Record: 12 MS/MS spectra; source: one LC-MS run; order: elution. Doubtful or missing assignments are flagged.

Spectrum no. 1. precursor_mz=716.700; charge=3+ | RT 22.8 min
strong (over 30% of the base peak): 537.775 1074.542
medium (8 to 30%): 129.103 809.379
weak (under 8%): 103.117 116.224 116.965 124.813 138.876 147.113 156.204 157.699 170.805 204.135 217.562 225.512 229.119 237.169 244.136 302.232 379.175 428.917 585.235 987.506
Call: FLRPSDDEELSFHSKGRK (0.25)
Neutral mass: 2147.078 Da
What each peak is: 129.103 is y(1)-18; 147.113 is y(1); 809.379 is y(14)-17^2+; 1074.542 is parent^2+

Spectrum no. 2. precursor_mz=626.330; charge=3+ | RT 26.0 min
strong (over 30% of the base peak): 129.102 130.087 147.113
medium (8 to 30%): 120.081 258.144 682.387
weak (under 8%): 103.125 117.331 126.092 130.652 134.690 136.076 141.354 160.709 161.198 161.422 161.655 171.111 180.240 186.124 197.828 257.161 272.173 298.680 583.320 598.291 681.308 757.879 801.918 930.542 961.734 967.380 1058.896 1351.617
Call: KKYFLQ[+0.9840]TTTPLDYEK with an M+1 precursor (0.30); alternatively KKYFLQTTTPLDYEK with an M+2 precursor (0.25); alternatively AKLYDNHLGKSNNFQK (0.15)
Neutral mass: 1875.968 Da (M+1 peak)
What each peak is, taking the likeliest candidate: 120.081 is immonium F; 129.102 is b(2)^2+; 130.087 is y(1)-17; 136.076 is immonium Y; 147.113 is y(1); 258.144 is y(2)-18

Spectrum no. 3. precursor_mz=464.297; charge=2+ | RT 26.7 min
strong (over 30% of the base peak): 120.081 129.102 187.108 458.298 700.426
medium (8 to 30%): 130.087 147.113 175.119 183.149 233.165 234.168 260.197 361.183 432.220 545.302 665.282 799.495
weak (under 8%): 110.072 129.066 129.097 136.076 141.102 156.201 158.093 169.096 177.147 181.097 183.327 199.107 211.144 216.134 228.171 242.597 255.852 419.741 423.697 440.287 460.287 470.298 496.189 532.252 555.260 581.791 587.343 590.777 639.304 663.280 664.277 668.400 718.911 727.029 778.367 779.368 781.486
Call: KVLEPTLK (0.99)
Bonds covered: 6 of 7 | Neutral mass: 926.579 Da | Peptide ends: one end was not made by the enzyme
What each peak is: 129.102 is y(1)-18; 130.087 is y(1)-17; 147.113 is y(1); 211.144 is b(2)-17; 228.171 is b(2); 260.197 is y(2); 440.287 is y(4)-18; 458.298 is y(4); 470.298 is b(4); 587.343 is y(5); 668.400 is b(6); 700.426 is y(6); 781.486 is b(7); 799.495 is y(7)

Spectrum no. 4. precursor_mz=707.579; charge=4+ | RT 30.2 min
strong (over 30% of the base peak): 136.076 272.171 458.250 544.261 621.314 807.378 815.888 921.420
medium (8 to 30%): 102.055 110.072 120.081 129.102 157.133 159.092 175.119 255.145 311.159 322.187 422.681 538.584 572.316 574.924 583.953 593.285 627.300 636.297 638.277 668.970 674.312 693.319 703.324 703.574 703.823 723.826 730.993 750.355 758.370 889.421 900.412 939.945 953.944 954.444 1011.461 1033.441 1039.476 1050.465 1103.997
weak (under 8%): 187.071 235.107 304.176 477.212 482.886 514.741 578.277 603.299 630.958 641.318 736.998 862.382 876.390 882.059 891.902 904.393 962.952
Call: KAECRAIH[+15.9949]CPRPHDFENGEYWPR (0.35)
Neutral mass: 2826.287 Da
What each peak is: 102.055 is immonium E; 110.072 is immonium H; 120.081 is immonium F; 136.076 is immonium Y; 159.092 is immonium W; 175.119 is y(1); 187.071 is int(GE); 255.145 is y(2)-17; 272.171 is y(2); 311.159 is y(4)^2+; 458.250 is y(3); 514.741 is b(9)^2+; 544.261 is b(14)^3+; 593.285 is b(15)^3+; 603.299 is y(4)-18; 621.314 is y(4); 636.297 is b(16)^3+; 641.318 is b(11)^2+; 674.312 is b(17)^3+; 693.319 is b(18)^3+; 703.324 is parent-17^4+; 703.574 is parent-17^4+ isotope; 703.823 is parent-17^4+ 2nd isotope; 750.355 is y(5); 758.370 is b(13)^2+; 807.378 is y(6); 815.888 is b(14)^2+; 889.421 is b(15)^2+; 891.902 is y(14)-17^2+; 900.412 is y(14)^2+; 904.393 is y(7)-17; 921.420 is y(7); 953.944 is b(16)^2+; 954.444 is b(16)^2+ isotope; 1033.441 is y(8)-17; 1039.476 is b(18)^2+; 1050.465 is y(8); 1103.997 is b(19)^2+

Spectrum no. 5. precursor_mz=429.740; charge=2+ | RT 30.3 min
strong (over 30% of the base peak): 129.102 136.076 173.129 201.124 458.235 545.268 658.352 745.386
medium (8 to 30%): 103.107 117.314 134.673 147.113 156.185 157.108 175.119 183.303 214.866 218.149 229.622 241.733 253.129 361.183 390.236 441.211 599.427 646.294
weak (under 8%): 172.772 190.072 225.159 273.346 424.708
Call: LSLSPGER (0.99)
Bonds covered: 6 of 7 | Neutral mass: 857.465 Da | Peptide ends: one end was not made by the enzyme
What each peak is: 157.108 is y(1)-18; 173.129 is a(2); 175.119 is y(1); 201.124 is b(2); 229.622 is y(4)^2+; 361.183 is y(3); 441.211 is y(4)-17; 458.235 is y(4); 545.268 is y(5); 658.352 is y(6); 745.386 is y(7)

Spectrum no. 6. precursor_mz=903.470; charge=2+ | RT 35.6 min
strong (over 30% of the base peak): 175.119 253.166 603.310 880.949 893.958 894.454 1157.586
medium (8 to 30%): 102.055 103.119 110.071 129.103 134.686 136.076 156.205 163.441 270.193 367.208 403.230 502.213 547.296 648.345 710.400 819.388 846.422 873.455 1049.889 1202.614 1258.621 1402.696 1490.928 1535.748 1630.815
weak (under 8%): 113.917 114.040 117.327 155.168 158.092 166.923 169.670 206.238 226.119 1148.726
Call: IRNYTPQLSEAEVER with an M+1 precursor (0.99)
Bonds covered: 9 of 14 | Neutral mass: 1804.925 Da (M+1 peak)
What each peak is: 102.055 is immonium E; 136.076 is immonium Y; 158.092 is y(1)-17; 175.119 is y(1); 226.119 is int(PQ); 253.166 is b(2)-17; 270.193 is b(2); 367.208 is b(3)-17; 403.230 is y(3); 547.296 is b(4); 603.310 is y(5); 648.345 is b(5); 819.388 is y(7); 846.422 is y(14)^2+; 873.455 is b(7); 893.958 is parent-18^2+; 894.454 is parent-17^2+; 1157.586 is y(10); 1202.614 is b(10); 1258.621 is y(11); 1402.696 is b(12); 1535.748 is y(13); 1630.815 is b(14)

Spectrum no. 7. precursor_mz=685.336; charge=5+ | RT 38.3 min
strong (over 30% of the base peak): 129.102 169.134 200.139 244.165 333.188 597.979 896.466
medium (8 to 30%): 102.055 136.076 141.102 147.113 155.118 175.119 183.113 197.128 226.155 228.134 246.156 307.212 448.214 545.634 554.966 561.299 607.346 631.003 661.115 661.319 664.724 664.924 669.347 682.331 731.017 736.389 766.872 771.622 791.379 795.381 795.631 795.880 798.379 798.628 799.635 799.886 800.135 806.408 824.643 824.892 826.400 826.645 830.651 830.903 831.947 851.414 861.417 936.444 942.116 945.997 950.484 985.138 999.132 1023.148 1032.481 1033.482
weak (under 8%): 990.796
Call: NLNEKDYELLCLDGTRKP[+15.9949]VEEYANCHLAR (0.20); alternatively NLNEKDYELLCLDGTRKPVEEYANCH[+15.9949]LAR (0.10)
Positional isomers that this scan does not fully resolve.
Neutral mass: 3421.644 Da
What each peak is, taking the likeliest candidate: 102.055 is immonium E; 136.076 is immonium Y; 175.119 is y(1); 200.139 is a(2); 228.134 is b(2); 246.156 is y(2); 731.017 is y(19)^3+; 806.408 is y(21)^3+; 942.116 is b(24)^3+

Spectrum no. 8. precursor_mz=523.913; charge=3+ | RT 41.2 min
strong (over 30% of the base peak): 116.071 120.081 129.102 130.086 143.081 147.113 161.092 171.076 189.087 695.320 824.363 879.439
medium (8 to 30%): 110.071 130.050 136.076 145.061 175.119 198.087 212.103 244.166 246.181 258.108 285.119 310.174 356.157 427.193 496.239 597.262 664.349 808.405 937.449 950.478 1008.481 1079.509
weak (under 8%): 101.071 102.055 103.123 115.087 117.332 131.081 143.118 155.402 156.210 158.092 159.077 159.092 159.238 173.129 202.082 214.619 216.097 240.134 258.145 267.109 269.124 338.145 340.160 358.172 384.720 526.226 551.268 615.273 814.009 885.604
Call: STSGGTAALGC[+305.0682]LVK (0.40)
Neutral mass: 1568.717 Da
What each peak is: 129.102 is y(1)-18; 130.086 is y(1)-17; 147.113 is y(1); 161.092 is a(2); 171.076 is b(2)-18; 189.087 is b(2); 198.087 is int(GGT-18); 202.082 is int(SGG); 216.097 is int(GGT); 246.181 is y(2); 258.108 is b(3)-18; 496.239 is y(7)-17^2+; 615.273 is b(8)-18; 824.363 is y(5); 937.449 is y(6); 1008.481 is y(7); 1079.509 is y(8)

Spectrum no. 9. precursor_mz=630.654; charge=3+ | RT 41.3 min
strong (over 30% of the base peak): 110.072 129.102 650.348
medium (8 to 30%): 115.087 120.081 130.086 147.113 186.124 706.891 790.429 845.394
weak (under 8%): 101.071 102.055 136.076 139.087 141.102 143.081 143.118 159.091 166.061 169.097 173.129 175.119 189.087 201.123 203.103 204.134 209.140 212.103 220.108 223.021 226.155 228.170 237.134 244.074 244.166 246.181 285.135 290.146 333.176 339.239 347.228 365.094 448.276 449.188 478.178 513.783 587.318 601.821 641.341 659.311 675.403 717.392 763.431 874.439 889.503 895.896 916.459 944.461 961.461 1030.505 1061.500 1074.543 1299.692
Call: AAC[+119.0041]LLPKLDELRDEGK (0.40)
Neutral mass: 1888.940 Da
What each peak is: 102.055 is immonium E; 115.087 is a(2); 129.102 is y(1)-18; 130.086 is y(1)-17; 143.081 is b(2); 147.113 is y(1); 186.124 is y(2)-18; 204.134 is y(2); 333.176 is y(3); 339.239 is int(LPK); 365.094 is b(3); 449.188 is int(C[+119.0041]LL); 478.178 is b(4); 601.821 is y(10)^2+; 641.341 is y(11)-18^2+; 650.348 is y(11)^2+; 706.891 is y(12)^2+; 717.392 is y(6); 763.431 is y(13)^2+; 874.439 is y(14)^2+; 961.461 is y(8); 1074.543 is y(9); 1299.692 is y(11)

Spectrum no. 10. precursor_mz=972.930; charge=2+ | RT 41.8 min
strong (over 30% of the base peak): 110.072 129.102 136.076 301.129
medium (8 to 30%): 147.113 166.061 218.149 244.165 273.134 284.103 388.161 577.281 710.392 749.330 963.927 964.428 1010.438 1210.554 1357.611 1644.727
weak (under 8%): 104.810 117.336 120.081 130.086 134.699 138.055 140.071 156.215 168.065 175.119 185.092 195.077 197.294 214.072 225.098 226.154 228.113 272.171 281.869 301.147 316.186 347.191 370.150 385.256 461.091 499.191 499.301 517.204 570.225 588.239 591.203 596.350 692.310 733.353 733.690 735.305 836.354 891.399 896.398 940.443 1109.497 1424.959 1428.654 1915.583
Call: YHSEAFTVNFGDTEEAK (0.99)
Bonds covered: 15 of 16 | Neutral mass: 1943.845 Da | Peptide ends: one end was not made by the enzyme
What each peak is: 110.072 is immonium H; 120.081 is immonium F; 129.102 is y(1)-18; 130.086 is y(1)-17; 136.076 is immonium Y; 147.113 is y(1); 218.149 is y(2); 225.098 is int(HS); 273.134 is a(2); 301.129 is b(2); 347.191 is y(3); 370.150 is b(3)-18; 388.161 is b(3); 499.191 is b(4)-18; 517.204 is b(4); 570.225 is b(5)-18; 577.281 is y(5); 588.239 is b(5); 692.310 is y(6); 735.305 is b(6); 749.330 is y(7); 836.354 is b(7); 891.399 is y(16)^2+; 896.398 is y(8); 963.927 is parent-18^2+; 964.428 is parent-17^2+; 1010.438 is y(9); 1109.497 is y(10); 1210.554 is y(11); 1357.611 is y(12); 1428.654 is y(13); 1644.727 is y(15)

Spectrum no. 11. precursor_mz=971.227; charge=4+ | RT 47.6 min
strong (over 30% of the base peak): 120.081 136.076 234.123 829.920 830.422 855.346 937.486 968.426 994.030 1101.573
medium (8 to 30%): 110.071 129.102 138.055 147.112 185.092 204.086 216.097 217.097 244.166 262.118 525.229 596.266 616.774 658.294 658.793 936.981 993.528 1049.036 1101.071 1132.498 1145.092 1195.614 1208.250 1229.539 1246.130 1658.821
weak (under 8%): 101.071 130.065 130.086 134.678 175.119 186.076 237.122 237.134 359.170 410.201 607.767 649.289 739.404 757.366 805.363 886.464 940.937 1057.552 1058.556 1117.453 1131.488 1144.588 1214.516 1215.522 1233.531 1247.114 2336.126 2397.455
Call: NFPPSQDASGDLYTTSSQLTLP[+15.9949]ATQCLAGKSVTCHVK (0.20); alternatively NFPPSQDASGDLYTTSSQLTLPATQCLAGKSVTCH[+15.9949]VK (0.15)
Positional isomers that this scan does not fully resolve.
Neutral mass: 3880.879 Da
What each peak is, taking the likeliest candidate: 101.071 is immonium Q; 110.071 is immonium H; 120.081 is immonium F; 129.102 is y(1)-18; 130.086 is y(1)-17; 136.076 is immonium Y; 147.112 is y(1); 216.097 is int(ASG); 234.123 is a(2); 262.118 is b(2); 359.170 is b(3); 410.201 is int(PPSQ); 525.229 is int(PPSQD); 596.266 is int(PPSQDA); 829.920 is y(16)^2+; 830.422 is y(16)^2+ isotope; 886.464 is y(17)^2+; 936.981 is y(18)^2+; 937.486 is y(18)^2+ isotope; 993.528 is y(19)^2+; 994.030 is y(19)^2+ isotope; 1049.036 is y(20)-17^2+; 1057.552 is y(20)^2+; 1101.071 is y(21)^2+; 1101.573 is y(21)^2+ isotope; 1144.588 is y(22)^2+; 1229.539 is b(12); 1658.821 is y(16)

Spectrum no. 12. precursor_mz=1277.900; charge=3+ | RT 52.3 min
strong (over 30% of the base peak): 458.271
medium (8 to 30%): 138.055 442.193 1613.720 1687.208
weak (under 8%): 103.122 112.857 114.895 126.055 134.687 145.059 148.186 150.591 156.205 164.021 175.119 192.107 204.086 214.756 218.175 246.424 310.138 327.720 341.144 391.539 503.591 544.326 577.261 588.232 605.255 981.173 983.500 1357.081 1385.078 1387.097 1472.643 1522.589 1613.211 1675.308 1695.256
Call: TPENYPNAGLTMNYCRNPDADKGPWCFTTDPSVR with an M+1 precursor (0.60)
Neutral mass: 3830.678 Da (M+1 peak)
What each peak is: 175.119 is y(1); 310.138 is b(3)-18; 341.144 is int(PEN); 442.193 is b(4); 458.271 is y(4); 577.261 is a(5); 588.232 is b(5)-17; 605.255 is b(5); 1472.643 is y(26)^2+; 1613.720 is y(29)^2+; 1687.208 is b(30)^2+; 1695.256 is y(30)^2+

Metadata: organism=Homo sapiens. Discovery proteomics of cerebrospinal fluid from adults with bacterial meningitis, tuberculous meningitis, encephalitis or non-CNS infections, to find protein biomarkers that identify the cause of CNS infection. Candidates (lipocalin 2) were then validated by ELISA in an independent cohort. Sample conditions: material: cerebrospinal fluid. The protease here was trypsin. Acquisition instrument: Q Exactive HF.